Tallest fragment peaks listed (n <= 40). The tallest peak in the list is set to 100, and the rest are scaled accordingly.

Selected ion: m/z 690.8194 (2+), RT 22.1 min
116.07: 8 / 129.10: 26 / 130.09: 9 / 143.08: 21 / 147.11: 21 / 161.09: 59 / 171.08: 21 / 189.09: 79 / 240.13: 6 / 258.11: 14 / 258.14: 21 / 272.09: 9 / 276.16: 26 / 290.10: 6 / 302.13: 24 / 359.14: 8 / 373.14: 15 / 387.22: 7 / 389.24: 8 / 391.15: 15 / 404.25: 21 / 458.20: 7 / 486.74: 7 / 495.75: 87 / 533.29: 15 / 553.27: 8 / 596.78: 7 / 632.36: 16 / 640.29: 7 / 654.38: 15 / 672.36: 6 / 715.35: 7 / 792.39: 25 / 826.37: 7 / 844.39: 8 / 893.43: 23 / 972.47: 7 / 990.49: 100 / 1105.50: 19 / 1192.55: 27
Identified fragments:
147.11 → y1
276.16 → y2
404.25 → y3
533.29 → y4
632.36 → y5
792.39 → y6
893.43 → y7
990.49 → y8
495.75 → y8++
553.27 → y9++
1192.55 → y10
596.78 → y10++
640.29 → y11++
189.09 → b2
391.15 → b4
1105.50 → b10
129.10 → y1-H2O
130.09 → y1-NH3
258.14 → y2-H2O
387.22 → y3-NH3
972.47 → y8-H2O
486.74 → y8-H2O++
171.08 → b2-H2O
258.11 → b3-H2O
373.14 → b4-H2O
161.09 → a2
272.09 → internal-SSD-H2O
290.10 → internal-SSD
359.14 → internal-PTC(+57.02)
458.20 → internal-PTC(+57.02)V
Hits:
#1 TSSDPTC(+57.02)VEKEK - 99%
Modifications: carbamidomethylation on C7 | Elemental formula: C55H93N15O24S | Precursor error: +0.3 ppm | Bond coverage: 11 of 11 | Source protein: Exportin-1 (XPO1, O14980) | Residues: 113-124 | Protein's organism: Homo sapiens | Observed mass: 1379.624 Da | Residues the ladder does not order: none

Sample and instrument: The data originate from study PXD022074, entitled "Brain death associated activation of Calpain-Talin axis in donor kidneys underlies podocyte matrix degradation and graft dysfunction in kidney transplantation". The sample analysed here came from Homo sapiens. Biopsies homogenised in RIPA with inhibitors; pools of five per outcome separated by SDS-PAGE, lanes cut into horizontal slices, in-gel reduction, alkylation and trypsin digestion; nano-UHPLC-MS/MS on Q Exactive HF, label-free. Digestion of the proteins employed trypsin. Measured on Q Exactive HF.